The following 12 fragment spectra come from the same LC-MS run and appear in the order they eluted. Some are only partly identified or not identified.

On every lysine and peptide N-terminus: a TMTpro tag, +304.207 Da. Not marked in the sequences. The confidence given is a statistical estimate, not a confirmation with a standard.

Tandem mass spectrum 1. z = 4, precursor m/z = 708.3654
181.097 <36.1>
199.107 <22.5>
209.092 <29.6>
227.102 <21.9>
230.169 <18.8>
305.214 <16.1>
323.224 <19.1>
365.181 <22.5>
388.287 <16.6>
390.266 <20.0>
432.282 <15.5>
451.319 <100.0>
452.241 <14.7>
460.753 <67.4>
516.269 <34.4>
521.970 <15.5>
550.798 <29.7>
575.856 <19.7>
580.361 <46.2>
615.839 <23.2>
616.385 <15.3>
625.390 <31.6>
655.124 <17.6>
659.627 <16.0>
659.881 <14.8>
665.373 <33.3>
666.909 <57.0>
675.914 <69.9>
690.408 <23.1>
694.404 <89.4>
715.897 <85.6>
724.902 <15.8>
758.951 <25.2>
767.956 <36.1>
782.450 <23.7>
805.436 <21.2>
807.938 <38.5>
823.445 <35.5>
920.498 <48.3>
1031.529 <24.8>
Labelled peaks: {"y1 +K": 451.319, "y2 +E": 580.361, "y3 +N": 694.404, "y4 +E": 823.445, "y5 +P": 920.498, "y5++": 460.753, "b8++": 724.902, "y4-H2O": 805.436, "y5-NH3++": 452.241, "y7-H3PO4++": 550.798, "b3-H3PO4++": 432.282, "b6-H3PO4++": 575.856, "b6-H2O++": 615.839, "b7-H3PO4++": 625.390, "b7-H2O++": 665.373, "b8-H3PO4++": 675.914, "b8-H2O++": 715.897, "b10-H3PO4++": 767.956, "b10-H2O++": 807.938, "internal TP-H2O": 181.097, "internal TP": 199.107, "internal PE-H2O": 209.092, "internal PE": 227.102, "tag ion": 305.214}
First choice: KGS(+79.97)LSSVTPSPT(+79.97)PENEK
Match probability: 0.60
Alternative assignments: KGS(+79.97)LSSVTPS(+79.97)PTPENEK [0.15]; KGSLS(+79.97)SVTPSPT(+79.97)PENEK [0.05]; KGSLSS(+79.97)VTPSPT(+79.97)PENEK [0.05]
The site of the modification is ambiguous.

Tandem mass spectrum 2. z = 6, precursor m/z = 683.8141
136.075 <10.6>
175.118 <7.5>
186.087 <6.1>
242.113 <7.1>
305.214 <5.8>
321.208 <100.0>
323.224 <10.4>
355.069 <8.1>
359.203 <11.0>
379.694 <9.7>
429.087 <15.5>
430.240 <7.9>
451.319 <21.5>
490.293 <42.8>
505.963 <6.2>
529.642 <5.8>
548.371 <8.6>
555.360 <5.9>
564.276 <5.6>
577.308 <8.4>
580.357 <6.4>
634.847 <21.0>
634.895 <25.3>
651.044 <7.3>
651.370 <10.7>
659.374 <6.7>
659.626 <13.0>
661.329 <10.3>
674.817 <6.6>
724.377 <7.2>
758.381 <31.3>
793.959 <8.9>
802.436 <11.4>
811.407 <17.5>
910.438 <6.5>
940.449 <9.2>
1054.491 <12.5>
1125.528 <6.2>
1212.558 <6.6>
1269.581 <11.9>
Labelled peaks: {"y1 +R": 175.118, "y4 +PYE": 564.276, "y5 +P": 661.329, "y6 +P": 758.381, "y6++": 379.694, "b2 +GQ": 490.293, "b6": 802.436, "internal PGS": 242.113, "immonium Y": 136.075, "tag ion": 305.214}
First choice: GQPGSAYDGTGQPSAAYLSM(+15.99)SQGAVANANST(+79.97)PPPYER
Match probability: 0.15
Alternative assignments: GQPGSAY(+79.97)DGTGQPSAAYLSM(+15.99)SQGAVANANSTPPPYER [0.15]; GQPGSAYDGTGQPSAAYLSM(+15.99)SQGAVANANS(+79.97)TPPPYER [0.10]; GQPGSAYDGTGQPSAAY(+79.97)LSM(+15.99)SQGAVANANSTPPPYER [0.05]
The site of the modification is ambiguous.

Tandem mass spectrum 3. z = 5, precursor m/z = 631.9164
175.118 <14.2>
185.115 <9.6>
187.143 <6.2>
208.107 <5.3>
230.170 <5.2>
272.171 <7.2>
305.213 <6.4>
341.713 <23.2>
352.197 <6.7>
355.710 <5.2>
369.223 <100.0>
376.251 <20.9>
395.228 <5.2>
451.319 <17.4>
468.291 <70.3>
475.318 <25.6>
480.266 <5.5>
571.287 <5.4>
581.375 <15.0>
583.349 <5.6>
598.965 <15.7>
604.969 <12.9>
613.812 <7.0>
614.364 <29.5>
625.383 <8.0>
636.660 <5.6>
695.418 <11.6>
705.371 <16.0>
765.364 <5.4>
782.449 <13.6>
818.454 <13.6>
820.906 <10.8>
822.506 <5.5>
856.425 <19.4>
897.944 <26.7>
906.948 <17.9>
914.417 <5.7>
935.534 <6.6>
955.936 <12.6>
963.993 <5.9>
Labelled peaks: {"y1 +R": 175.118, "y2 +P": 272.171, "y3 +P": 369.223, "y3++": 185.115, "y4 +V": 468.291, "y5 +I": 581.375, "y6 +N": 695.418, "y7 +S": 782.449, "b1 +A": 376.251, "b2 +V": 475.318, "b15++": 914.417, "y3-NH3": 352.197, "b16-H2O++": 955.936, "tag ion": 305.213}
First choice: AVSS(+79.97)PPTS(+79.97)PRPGSAATISSSASNIVPPR
Match probability: 0.20
Alternative assignments: AVS(+79.97)S(+79.97)PPTSPRPGSAATISSSASNIVPPR [0.20]; AVSS(+79.97)PPTSPRPGS(+79.97)AATISSSASNIVPPR [0.10]; AVSS(+79.97)PPTSPRPGSAATISSS(+79.97)ASNIVPPR [0.05]
The site of the modification is ambiguous.

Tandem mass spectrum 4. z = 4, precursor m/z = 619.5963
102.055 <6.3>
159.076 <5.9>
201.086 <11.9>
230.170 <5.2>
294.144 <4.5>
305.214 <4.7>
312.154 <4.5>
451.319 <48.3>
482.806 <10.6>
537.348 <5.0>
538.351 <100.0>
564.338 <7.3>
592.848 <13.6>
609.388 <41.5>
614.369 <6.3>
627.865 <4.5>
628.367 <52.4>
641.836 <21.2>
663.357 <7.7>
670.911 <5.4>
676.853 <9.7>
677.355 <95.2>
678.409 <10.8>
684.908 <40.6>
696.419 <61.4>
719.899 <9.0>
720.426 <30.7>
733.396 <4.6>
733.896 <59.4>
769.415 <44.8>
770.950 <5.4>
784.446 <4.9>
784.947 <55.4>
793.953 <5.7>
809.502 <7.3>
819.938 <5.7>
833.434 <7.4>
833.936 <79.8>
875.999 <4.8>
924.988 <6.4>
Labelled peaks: {"y1 +K": 451.319, "y2 +S": 538.351, "y3 +A": 609.388, "y4 +S": 696.419, "y5 +I": 809.502, "b6++": 641.836, "b7++ +A": 677.355, "b8++ +L": 733.896, "b9++ +A": 769.415, "b10++ +E": 833.936, "y4-H2O": 678.409, "b4-H3PO4++": 482.806, "b5-H3PO4++": 564.338, "b6-H3PO4++": 592.848, "b7-H3PO4++": 628.367, "b8-H3PO4++": 684.908, "b9-H3PO4++": 720.426, "b10-H3PO4++": 784.947, "b12-H2O++": 924.988, "internal TG": 159.076, "internal AE": 201.086, "immonium E": 102.055, "tag ion": 305.214}
First choice: KTGS(+79.97)YGALAEISASK
Match probability: 0.70
Alternative assignments: KT(+79.97)GSYGALAEISASK [0.30]
The site of the modification is ambiguous.

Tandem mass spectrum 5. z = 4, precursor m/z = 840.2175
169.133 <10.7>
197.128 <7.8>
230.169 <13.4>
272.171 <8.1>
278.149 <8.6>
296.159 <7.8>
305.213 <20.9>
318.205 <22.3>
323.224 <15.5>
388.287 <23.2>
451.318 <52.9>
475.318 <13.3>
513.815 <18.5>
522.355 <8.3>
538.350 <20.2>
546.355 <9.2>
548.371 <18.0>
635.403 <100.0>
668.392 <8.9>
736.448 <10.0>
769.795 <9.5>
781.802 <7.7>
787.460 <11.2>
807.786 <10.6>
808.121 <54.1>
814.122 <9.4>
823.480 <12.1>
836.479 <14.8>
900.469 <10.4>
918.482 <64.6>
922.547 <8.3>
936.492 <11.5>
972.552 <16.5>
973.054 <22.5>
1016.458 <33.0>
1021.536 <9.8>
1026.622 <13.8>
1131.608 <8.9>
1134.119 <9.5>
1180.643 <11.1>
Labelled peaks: {"y1 +K": 451.318, "y2 +S": 538.350, "y3 +P": 635.403, "y3++": 318.205, "y4 +T": 736.448, "y5 +S": 823.480, "y6 +V": 922.547, "b2 +GI": 475.318, "b3 +A": 546.355, "b7": 1016.458, "b14++": 1021.536, "b7-H3PO4": 918.482, "b14-H3PO4++": 972.552, "internal PV-CO": 169.133, "internal PV": 197.128, "internal PPT-H2O": 278.149, "internal PPT": 296.159, "tag ion": 305.213, "b14-H3PO4++ M+1": 973.054}
First choice: GIAS(+79.97)TSDPPTANIKPTPVVSTPSK
Match probability: 0.50
Alternative assignments: GIASTS(+79.97)DPPTANIKPTPVVSTPSK [0.20]; GIAST(+79.97)SDPPTANIKPTPVVSTPSK [0.15]
The site of the modification is ambiguous.

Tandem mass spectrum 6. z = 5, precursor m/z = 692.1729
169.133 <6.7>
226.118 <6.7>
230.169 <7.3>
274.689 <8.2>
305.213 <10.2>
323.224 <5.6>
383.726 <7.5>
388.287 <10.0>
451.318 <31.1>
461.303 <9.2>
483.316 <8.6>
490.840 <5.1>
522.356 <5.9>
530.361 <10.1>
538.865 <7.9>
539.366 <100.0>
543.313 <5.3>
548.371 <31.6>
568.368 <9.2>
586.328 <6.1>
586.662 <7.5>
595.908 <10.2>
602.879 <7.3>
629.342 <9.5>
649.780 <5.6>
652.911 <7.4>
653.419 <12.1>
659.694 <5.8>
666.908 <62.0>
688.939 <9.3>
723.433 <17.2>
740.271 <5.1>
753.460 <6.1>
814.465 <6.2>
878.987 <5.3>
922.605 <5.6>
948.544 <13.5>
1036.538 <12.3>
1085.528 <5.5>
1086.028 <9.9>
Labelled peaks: {"y1 +K": 451.318, "y2 +P": 548.371, "y2++": 274.689, "y3++ +K": 490.840, "y4++ +P": 539.366, "y5++ +I": 595.908, "y6++ +D": 653.419, "y7++ +A": 688.939, "y8++ +E": 753.460, "y2-H2O": 530.361, "internal QP": 226.118, "tag ion": 305.213}
First choice: LKNGLS(+79.97)QPS(+79.97)EEEADIPKPK
Match probability: 0.75
Alternative assignments: none close

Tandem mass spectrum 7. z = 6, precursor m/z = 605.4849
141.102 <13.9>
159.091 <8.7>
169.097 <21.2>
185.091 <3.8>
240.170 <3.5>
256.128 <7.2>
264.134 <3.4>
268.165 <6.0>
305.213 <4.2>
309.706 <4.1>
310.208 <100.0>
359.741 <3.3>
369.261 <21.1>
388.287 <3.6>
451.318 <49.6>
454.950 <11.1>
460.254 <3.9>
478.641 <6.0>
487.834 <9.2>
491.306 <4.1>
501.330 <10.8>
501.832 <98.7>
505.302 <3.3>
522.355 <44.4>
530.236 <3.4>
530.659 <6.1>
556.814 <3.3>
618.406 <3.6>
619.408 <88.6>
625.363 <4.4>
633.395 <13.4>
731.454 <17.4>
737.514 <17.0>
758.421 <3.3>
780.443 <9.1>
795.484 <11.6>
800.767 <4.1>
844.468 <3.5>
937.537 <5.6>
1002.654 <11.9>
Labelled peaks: {"y1 +K": 451.318, "y2 +A": 522.355, "y3 +P": 619.408, "y3++": 310.208, "y4++ +V": 359.741, "b1 +K": 737.514, "b1++": 369.261, "b4 +PPA": 1002.654, "b4++": 501.832, "b9++": 780.443, "b10++ +Q": 844.468, "b7-H3PO4++": 633.395, "b9-H3PO4++": 731.454, "b10-H3PO4++": 795.484, "internal PA-CO": 141.102, "internal PA": 169.097, "internal SP": 185.091, "internal PAV": 268.165, "internal PPAPP": 460.254, "immonium W": 159.091, "tag ion": 305.213}
First choice: KPPAPPS(+79.97)PVQSQSPSTNWS(+79.97)PAVPAK
Match probability: 0.55
Alternative assignments: KPPAPPS(+79.97)PVQSQS(+79.97)PSTNWSPAVPAK [0.25]; KPPAPPS(+79.97)PVQSQSPS(+79.97)TNWSPAVPAK [0.05]
The site of the modification is ambiguous.

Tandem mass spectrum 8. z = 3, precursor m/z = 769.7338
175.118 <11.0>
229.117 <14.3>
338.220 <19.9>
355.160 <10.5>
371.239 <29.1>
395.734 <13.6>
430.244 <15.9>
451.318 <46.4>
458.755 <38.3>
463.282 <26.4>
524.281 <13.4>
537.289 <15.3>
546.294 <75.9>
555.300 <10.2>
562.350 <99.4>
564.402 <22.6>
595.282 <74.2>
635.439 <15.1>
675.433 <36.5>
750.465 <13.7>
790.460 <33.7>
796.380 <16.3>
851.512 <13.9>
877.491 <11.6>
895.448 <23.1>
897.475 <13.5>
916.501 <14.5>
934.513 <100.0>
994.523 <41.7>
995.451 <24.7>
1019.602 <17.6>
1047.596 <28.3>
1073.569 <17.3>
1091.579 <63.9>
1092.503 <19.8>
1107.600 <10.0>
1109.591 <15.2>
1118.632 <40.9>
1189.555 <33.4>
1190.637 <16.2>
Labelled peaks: {"y1 +R": 175.118, "y3 +PV": 371.239, "y9": 995.451, "y10 +P": 1092.503, "y11 +P": 1189.555, "y11++": 595.282, "b2 +SA": 463.282, "b3 +V": 562.350, "b4 +L": 675.433, "b5 +D": 790.460, "b6 +S": 877.491, "b7 +G": 934.513, "b8 +L": 1047.596, "b9 +A": 1118.632, "y9-H3PO4": 897.475, "y10-H3PO4": 994.523, "y11-H3PO4": 1091.579, "y11-H3PO4++": 546.294, "b7-H2O": 916.501, "a8": 1019.602, "internal LD": 229.117, "internal PGEA": 355.160}
First choice: SAVLDSGLAPPGEAVTS(+79.97)PVR
Match probability: 0.85
Alternative assignments: SAVLDSGLAPPGEAVT(+79.97)SPVR [0.10]
The site of the modification is ambiguous.
Modifications: phosphorylation on S17 | Precursor error: -2.1 ppm | Explained intensity: 71%

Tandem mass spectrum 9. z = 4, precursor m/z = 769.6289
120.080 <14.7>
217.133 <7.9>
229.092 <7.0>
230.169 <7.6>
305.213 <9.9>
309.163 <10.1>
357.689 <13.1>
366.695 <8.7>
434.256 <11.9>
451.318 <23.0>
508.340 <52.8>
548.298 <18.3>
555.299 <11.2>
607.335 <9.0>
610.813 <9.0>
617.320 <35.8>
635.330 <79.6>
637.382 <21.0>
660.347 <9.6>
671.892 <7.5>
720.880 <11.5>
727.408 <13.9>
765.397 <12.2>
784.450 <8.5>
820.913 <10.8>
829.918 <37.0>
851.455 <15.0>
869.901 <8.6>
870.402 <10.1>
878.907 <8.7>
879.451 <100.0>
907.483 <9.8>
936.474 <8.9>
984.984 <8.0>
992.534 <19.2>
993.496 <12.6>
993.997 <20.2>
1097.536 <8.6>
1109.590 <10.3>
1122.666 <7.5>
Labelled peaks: {"y1 +K": 451.318, "y2 +G": 508.340, "y3 +E": 637.382, "y4 +F": 784.450, "y11++": 878.907, "b1 +E": 434.256, "b2 +N": 548.298, "b3 +S": 635.330, "b5 +PF": 879.451, "b6 +I": 992.534, "y10-H3PO4++": 765.397, "y11-H3PO4++": 829.918, "y11-H2O++": 869.901, "y13-H3PO4++": 936.474, "y14-H3PO4++": 993.496, "b3-H2O": 617.320, "b16-H3PO4++": 1097.536, "a3": 607.335, "a5": 851.455, "internal NN": 229.092, "immonium F": 120.080, "tag ion": 305.213, "y11-H2O++ M+1": 870.402, "y14-H3PO4++ M+1": 993.997}
First choice: ENSPFINNVEVERES(+79.97)YFEGK
Match probability: 0.90
Alternative assignments: none close
Modifications: phosphorylation on S15 | Precursor error: -0.6 ppm | Explained intensity: 78% | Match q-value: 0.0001

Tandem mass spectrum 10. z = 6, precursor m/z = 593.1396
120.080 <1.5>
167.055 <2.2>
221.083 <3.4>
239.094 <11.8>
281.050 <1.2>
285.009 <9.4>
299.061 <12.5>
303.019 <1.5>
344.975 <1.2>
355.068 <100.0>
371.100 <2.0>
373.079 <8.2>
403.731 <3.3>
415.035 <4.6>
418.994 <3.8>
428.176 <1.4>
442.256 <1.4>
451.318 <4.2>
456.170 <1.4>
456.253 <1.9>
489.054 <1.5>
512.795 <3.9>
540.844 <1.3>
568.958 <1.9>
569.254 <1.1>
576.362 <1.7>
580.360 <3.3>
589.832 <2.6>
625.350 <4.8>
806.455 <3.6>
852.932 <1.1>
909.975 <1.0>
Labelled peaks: {"y1 +K": 451.318, "y2 +E": 580.360, "y4 +PE": 806.455, "y4++": 403.731, "b5++": 456.253, "b6++ +L": 512.795, "b8++ +PG": 589.832, "b9++ +A": 625.350, "b13++": 852.932, "b8-H3PO4++": 540.844, "b9-H3PO4++": 576.362, "immonium F": 120.080}
First choice: RVS(+79.97)AILPGAPDNELPSNEVFQEPEEK
Match probability: 0.80
Alternative assignments: none close

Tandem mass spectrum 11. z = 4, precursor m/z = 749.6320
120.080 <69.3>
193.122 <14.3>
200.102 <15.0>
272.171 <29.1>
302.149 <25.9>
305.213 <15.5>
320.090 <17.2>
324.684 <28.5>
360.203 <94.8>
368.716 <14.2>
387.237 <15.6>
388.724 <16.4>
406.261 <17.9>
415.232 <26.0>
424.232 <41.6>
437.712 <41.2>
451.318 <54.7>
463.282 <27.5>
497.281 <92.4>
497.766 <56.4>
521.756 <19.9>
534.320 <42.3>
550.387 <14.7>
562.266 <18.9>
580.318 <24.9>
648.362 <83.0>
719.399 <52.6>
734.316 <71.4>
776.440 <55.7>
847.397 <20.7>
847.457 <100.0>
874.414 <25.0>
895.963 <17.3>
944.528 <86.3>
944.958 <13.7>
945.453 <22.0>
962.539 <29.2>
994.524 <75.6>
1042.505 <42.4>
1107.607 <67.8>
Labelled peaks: {"y2 +PR": 272.171, "y4 +PQ": 497.281, "y7 +PVT(+79.97)": 874.414, "y7++": 437.712, "y8 +A": 945.453, "y9 +P": 1042.505, "y9++": 521.756, "y17++": 944.958, "b1 +T": 406.261, "b2 +G": 463.282, "b3 +A": 534.320, "b4 +N": 648.362, "b5 +A": 719.399, "b6 +Q": 847.457, "b7 +F": 994.524, "b8 +L": 1107.607, "y5-H3PO4": 580.318, "y7-H3PO4": 776.440, "y7-H3PO4++": 388.724, "y9-H3PO4": 944.528, "y17-H3PO4++": 895.963, "internal AQ": 200.102, "internal PGF": 302.149, "internal M(+15.99)GD": 320.090, "internal FLPG": 415.232, "internal PGFLM(+15.99)": 562.266, "immonium F": 120.080, "tag ion": 305.213}
First choice: TGANAQFLPGFLM(+15.99)GDLPAPVT(+79.97)PQPR
Match probability: 0.98
Alternative assignments: none close
Modifications: oxidation on M13 and phosphorylation on T21 | Precursor error: -0.3 ppm | Explained intensity: 71% | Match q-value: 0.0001

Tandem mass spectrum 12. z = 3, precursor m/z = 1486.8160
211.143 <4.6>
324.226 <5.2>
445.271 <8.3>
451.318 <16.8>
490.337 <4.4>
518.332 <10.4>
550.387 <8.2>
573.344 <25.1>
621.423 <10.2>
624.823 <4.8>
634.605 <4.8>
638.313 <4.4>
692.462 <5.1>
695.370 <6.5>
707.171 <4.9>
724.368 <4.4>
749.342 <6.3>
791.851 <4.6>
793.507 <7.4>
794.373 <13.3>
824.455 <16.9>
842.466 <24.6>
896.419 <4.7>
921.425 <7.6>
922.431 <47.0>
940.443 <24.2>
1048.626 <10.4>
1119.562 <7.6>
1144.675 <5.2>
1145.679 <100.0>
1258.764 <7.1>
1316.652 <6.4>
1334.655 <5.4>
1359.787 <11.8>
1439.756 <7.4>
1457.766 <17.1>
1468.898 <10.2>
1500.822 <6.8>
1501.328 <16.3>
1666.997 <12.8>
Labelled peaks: {"y1 +K": 451.318, "y2 +V": 550.387, "y3 +A": 621.423, "y4 +A": 692.462, "y5 +T": 793.507, "y8 +PSA": 1048.626, "y9 +P": 1145.679, "y9++": 573.344, "y10 +L": 1258.764, "y12 +PL": 1468.898, "y14 +PT": 1666.997, "y29++": 1500.822, "b6": 940.443, "b11": 1457.766, "b2-H3PO4": 445.271, "b5-H2O": 794.373, "b6-H3PO4": 842.466, "b6-H2O": 922.431, "b11-H3PO4": 1359.787, "b11-H2O": 1439.756, "internal PL": 211.143, "internal PLL": 324.226, "internal PPPLL": 518.332, "y29++ M+1": 1501.328}
First choice: AS(+79.97)PATQPPPLLPPSTPGPDATVVGSAPTPLLPPSATAAVK via the M+1 peak
Match probability: 0.90
Alternative assignments: none close
Modifications: phosphorylation on S2 | Explained intensity: 81% | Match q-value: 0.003

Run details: Phosphoproteomics runs (pSer/pThr/pTyr) of TMT-labelled multiplexed samples, acquired in several TMT batches, each fractionated before LC-MS. Recorded for this sample: fraction: 1. The protein sample was treated with trypsin for digestion. Fragmentation was carried out by HCD.